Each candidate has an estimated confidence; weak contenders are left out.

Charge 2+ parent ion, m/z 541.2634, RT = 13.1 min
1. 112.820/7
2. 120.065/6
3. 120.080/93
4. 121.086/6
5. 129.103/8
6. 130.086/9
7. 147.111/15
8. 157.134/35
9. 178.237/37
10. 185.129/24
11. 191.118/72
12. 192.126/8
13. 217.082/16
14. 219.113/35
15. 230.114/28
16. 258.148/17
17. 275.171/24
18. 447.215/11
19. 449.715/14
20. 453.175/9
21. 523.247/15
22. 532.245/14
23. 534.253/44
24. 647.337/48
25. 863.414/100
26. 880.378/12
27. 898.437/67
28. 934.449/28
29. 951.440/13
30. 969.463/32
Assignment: FASELSGDQK - 99%
Modifications: none
Calculated monoisotopic mass: 1080.5088 Da
Precursor mass error: +3.2 ppm
Matched intensity: 61%
Source protein: Uncharacterized protein (I4F81_005996, A0ACC3C007)
Location: 52-61
Observed mass: 1080.512 Da
Matched peaks: 120.08 [imm. F], 129.10 [y_1-H2O], 130.09 [y_1-NH3], 147.11 [y_1], 191.12 [a_2], 217.08 [int. SE], 219.11 [b_2], 258.15 [y_2-NH3], 275.17 [y_2], 447.22 [y_4], 534.25 [y_5], 647.34 [y_6], 863.41 [y_8], 934.45 [y_9]

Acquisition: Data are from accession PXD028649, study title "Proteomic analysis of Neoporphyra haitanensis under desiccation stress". The origin of the sample is Pyropia haitanensis. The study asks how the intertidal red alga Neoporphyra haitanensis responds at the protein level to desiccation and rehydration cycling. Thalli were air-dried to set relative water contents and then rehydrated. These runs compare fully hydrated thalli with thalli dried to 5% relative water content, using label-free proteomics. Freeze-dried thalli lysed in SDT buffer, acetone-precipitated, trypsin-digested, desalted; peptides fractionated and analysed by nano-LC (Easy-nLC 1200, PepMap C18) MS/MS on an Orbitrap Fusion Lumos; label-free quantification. Experimental condition: material: thalli; treatment: desiccation to 5% relative water content. The peptides come from proteins digested with trypsin. Which instrument and fragmentation? Orbitrap Fusion Lumos and HCD.